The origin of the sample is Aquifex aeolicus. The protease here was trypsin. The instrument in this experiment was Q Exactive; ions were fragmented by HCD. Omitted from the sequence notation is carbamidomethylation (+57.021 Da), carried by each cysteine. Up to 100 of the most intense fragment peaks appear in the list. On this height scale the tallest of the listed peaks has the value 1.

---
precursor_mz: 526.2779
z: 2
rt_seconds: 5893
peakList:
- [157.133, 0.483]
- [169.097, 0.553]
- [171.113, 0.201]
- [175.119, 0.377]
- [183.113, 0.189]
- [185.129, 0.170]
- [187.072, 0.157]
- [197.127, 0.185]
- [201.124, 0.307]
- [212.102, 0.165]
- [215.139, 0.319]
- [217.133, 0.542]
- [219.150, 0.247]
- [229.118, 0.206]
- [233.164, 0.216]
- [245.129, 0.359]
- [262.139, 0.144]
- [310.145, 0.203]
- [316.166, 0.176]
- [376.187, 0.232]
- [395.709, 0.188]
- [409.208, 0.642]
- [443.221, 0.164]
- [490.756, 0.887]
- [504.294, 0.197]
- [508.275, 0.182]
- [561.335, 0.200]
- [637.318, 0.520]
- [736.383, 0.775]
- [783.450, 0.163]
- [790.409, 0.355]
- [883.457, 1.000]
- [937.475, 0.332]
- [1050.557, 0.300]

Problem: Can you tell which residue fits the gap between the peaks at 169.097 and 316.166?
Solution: Subtraction gives 147.069, which matches the residue mass of phenylalanine (F) (147.068).

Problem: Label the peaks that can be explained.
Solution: 169.10 -> b2, 201.12 -> int(VE-28), 217.13 -> int(PF-28), 229.12 -> int(VE), 245.13 -> int(PF), 262.14 -> y2, 316.17 -> b3, 376.19 -> int(FVE), 409.21 -> y3, 490.76 -> y8^2, 508.28 -> y4, 637.32 -> y5, 736.38 -> y6, 790.41 -> b7, 883.46 -> y7

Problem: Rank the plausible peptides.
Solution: APFVEVFDK
Probability: 0.99

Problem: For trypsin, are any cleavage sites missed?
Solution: None were missed.

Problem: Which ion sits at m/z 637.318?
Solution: The peak at m/z 637.318 is y5: the last 5 residues (EVFDK), charge 1+.

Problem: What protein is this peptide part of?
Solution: Glycoside hydrolase family 57 N-terminal domain-containing protein (aq_720, O66934), residues 458 to 466.

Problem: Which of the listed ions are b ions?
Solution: b2, b3 and b7.